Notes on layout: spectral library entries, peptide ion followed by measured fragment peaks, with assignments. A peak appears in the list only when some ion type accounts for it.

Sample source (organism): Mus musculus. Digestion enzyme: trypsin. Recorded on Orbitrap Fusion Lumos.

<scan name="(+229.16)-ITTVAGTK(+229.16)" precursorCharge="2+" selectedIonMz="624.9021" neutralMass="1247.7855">
<masses>230.171 315.260 343.255 376.277 416.308 426.292 444.303 477.324 517.356 527.340 534.346 545.351 605.383 616.425 644.419 704.452 715.457 772.478 805.499 873.525 888.532 906.547</masses>
<heights>1.000 0.249 0.272 0.272 0.024 0.018 0.132 0.080 0.039 0.080 0.232 0.224 0.256 0.042 0.141 0.104 0.123 0.070 0.096 0.041 0.019 0.213</heights>
<annotation>"tag ion" "a1" "b1" "y1" "a2" "b2-H2O" "b2" "y2" "a3" "b3-H2O" "y3" "b3" "y4" "a4" "b4" "y5" "b5" "b6" "y6" "b7" "y7-H2O" "y7"</annotation>
</scan>
Chance of being right: 99%

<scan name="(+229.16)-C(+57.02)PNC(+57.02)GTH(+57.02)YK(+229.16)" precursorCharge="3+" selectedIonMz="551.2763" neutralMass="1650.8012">
<masses>133.043 136.076 212.103 230.171 268.141 296.136 330.157 358.152 362.207 367.214 372.135 376.276 390.202 417.737 526.264 539.340 557.243 573.303 601.297 623.305 631.812 632.313 733.333 733.420 761.328 790.354 818.349 891.401 891.485 901.386 919.396</masses>
<heights>0.109 0.053 0.124 0.806 0.043 0.067 0.102 0.105 0.297 0.304 0.064 0.530 0.652 0.034 0.036 1.000 0.048 0.062 0.195 0.050 0.083 0.097 0.087 0.223 0.090 0.040 0.166 0.176 0.054 0.087 0.189</heights>
<annotation>"imm(C(cam))" "imm(Y)" "internal PN" "tag ion" "internal TH(+57.02)-CO" "internal TH(+57.02)" "internal H(+57.02)Y-CO" "internal H(+57.02)Y" "a1" "y3^2+" "internal PNC(+57.02)" "y1" "b1" "y4^2+" "y6^2+" "y2" "b7^2+" "a3" "b3" "y8-NH3^2+" "y8^2+" "y8^2+ isotope" "a4" "y3" "b4" "a5" "b5" "a6" "y5" "b6-H2O" "b6"</annotation>
</scan>
Chance of being right: 90%